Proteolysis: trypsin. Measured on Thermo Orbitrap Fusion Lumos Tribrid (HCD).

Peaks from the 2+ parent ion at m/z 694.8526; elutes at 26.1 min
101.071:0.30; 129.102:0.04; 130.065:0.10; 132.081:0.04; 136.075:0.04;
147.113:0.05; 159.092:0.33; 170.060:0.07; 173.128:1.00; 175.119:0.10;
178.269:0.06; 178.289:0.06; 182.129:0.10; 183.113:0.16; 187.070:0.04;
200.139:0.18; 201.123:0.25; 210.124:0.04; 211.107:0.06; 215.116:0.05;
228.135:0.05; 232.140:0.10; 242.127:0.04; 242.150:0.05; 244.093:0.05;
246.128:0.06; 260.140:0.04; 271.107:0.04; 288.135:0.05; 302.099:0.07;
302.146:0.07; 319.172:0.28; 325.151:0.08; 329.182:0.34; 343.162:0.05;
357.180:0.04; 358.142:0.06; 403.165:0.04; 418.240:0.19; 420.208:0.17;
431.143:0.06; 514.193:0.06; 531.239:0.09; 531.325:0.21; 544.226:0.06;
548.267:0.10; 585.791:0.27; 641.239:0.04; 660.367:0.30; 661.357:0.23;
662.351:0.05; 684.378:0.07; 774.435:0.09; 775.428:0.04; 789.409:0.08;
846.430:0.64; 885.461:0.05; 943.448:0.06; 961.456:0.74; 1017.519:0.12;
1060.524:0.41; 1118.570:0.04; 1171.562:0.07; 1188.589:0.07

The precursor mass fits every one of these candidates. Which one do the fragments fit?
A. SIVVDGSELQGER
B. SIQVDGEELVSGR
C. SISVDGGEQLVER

B, namely SIQVDGEELVSGR. Counting the matched b and y ions gives 3 for A, 13 for B and 3 for C.

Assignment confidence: 99%
Peak assignments: 101.071 -> immonium Q | 173.128 -> a2 | 175.119 -> y1 | 183.113 -> b2-H2O | 187.070 -> internal GE | 200.139 -> internal QV-CO | 201.123 -> b2 | 215.116 -> y2-NH3 | 228.135 -> internal QV | 232.140 -> y2 | 242.150 -> internal IQ | 302.099 -> internal DGE | 302.146 -> y3-NH3 | 319.172 -> y3 | 329.182 -> b3 | 343.162 -> internal QVD | 418.240 -> y4 | 431.143 -> internal DGEE | 531.325 -> y5 | 585.791 -> y11-H2O++ | 660.367 -> y6 | 789.409 -> y7 | 846.430 -> y8 | 943.448 -> y9-H2O | 961.456 -> y9 | 1060.524 -> y10 | 1171.562 -> y11-NH3 | 1188.589 -> y11